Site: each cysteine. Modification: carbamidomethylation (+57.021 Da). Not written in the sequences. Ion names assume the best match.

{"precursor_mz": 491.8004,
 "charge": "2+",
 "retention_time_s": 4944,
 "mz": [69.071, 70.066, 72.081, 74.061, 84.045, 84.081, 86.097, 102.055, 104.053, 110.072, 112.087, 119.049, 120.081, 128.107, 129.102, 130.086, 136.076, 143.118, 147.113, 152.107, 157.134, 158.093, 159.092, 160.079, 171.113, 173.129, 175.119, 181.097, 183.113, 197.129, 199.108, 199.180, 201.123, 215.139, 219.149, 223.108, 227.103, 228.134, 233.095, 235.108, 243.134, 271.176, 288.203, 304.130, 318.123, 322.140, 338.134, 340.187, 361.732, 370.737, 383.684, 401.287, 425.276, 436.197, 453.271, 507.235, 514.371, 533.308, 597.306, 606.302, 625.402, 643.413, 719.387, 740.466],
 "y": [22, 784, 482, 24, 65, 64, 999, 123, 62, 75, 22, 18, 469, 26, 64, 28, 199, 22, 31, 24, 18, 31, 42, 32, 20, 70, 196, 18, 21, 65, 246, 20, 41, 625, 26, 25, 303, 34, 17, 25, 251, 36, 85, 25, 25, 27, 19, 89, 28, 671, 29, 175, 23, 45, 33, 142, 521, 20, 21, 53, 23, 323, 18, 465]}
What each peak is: y1 +R at 175.119, y2 +L at 288.203, y3 +L at 401.287, y4 +I at 514.371, y5 +E at 643.413, y6 +P at 740.466, y6^2 at 370.737, b2 +LE at 243.134, b3 +P at 340.187, y1-NH3 at 158.093, y2-NH3 at 271.176, y5-H2O at 625.402, y6-H2O^2 at 361.732, a2 at 215.139, int EP-CO at 199.108, int EP at 227.103, int PEIL at 453.271, immonium P at 70.066, immonium E-H2O at 84.045, immonium L/I at 86.097, immonium E at 102.055, immonium R-NH3 at 112.087
Suggested sequence: LEPEILLR
Probability correct: 0.99
PTMs: none; Error: +0.4 ppm; Bonds covered: 6 of 7; Taxon: Dicentrarchus labrax

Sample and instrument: The sample material stems from Dicentrarchus labrax. Experimental condition: material: liver; time: 85 days of feeding. The peptides result from digestion with trypsin. What were the spectra measured on? Q Exactive.